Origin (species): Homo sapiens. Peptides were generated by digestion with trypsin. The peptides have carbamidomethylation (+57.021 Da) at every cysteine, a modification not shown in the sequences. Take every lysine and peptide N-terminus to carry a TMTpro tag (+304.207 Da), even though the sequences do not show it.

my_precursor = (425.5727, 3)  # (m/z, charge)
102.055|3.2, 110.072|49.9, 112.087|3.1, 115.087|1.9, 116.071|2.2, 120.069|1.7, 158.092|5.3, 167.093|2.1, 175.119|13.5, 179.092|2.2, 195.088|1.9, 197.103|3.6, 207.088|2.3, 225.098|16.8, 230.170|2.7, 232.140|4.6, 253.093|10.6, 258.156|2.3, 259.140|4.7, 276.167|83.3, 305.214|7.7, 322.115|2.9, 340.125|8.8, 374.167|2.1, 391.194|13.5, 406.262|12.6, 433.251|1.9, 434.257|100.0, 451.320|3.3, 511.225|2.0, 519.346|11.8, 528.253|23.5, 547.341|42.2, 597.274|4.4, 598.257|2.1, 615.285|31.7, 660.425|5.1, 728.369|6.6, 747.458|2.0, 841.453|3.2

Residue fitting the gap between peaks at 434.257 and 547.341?
Peak-to-peak difference 113.084; matches leucine or isoleucine (L/I), residue mass 113.084.

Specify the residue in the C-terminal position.
Arginine, R.

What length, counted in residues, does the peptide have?
Residue count: 8.

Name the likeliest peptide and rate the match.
{"EIISHDTR": "99%"}

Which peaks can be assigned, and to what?
175.119 (y1 +R) | 276.167 (y2 +T) | 391.194 (y3 +D) | 528.253 (y4 +H) | 615.285 (y5 +S) | 728.369 (y6 +I) | 841.453 (y7 +I) | 434.257 (b1 +E) | 547.341 (b2 +I) | 660.425 (b3 +I) | 747.458 (b4 +S) | 158.092 (y1-17) | 258.156 (y2-18) | 259.140 (y2-17) | 374.167 (y3-17) | 511.225 (y4-17) | 597.274 (y5-18) | 598.257 (y5-17) | 406.262 (a1) | 519.346 (a2) | 197.103 (int SH-28) | 207.088 (int SH-18) | 225.098 (int SH) | 253.093 (int HD) | 322.115 (int SHD-18) | 340.125 (int SHD) | 102.055 (immonium E) | 110.072 (immonium H) | 112.087 (immonium R-17) | 305.214 (intact tag)

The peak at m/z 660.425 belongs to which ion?
m/z 660.425 is assigned as b3, that is, the first 3 residues (EII), charge 1+.

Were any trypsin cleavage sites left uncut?
None present.

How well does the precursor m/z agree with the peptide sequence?
That is an error of +0.9 ppm, since the calculated m/z is 425.5723.